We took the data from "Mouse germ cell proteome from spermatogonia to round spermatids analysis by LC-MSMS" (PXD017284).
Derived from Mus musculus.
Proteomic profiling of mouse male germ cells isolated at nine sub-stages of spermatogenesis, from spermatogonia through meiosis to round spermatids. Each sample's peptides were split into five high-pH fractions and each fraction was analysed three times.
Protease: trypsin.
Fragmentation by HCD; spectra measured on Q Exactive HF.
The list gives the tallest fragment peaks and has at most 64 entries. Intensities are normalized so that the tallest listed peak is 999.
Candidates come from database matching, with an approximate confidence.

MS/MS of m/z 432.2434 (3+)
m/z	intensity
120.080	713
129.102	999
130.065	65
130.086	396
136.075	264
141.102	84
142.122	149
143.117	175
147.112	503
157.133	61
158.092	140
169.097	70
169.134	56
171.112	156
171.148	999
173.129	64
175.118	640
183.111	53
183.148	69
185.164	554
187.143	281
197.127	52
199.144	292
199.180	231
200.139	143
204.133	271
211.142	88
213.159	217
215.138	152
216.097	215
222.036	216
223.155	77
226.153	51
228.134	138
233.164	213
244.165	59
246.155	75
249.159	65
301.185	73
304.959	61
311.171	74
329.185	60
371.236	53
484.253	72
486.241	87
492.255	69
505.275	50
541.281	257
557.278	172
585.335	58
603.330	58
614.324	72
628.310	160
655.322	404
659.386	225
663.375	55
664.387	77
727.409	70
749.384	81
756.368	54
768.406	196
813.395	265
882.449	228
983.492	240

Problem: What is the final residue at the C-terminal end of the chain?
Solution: Arginine, i.e. R.

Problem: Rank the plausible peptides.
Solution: VVITNLNGHTAR 99%

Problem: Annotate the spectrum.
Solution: a(2) (171.148), y(1) (175.118), y(6) (655.322), b(2) (199.144), y(5) (541.281), y(9) (983.492), y(8) (882.449), y(7) (768.406), y(1)-NH3 (158.092), y(2) (246.155), y(9)++ (492.255)
Probable second peptide in the scan: VLTGLGGAAASSHR, charge 3, m/z 432.90; its peaks: b(2) (213.159), y(4) (486.241), y(5) (557.278), y(6) (628.310), y(8) (756.368), y(9) (813.395)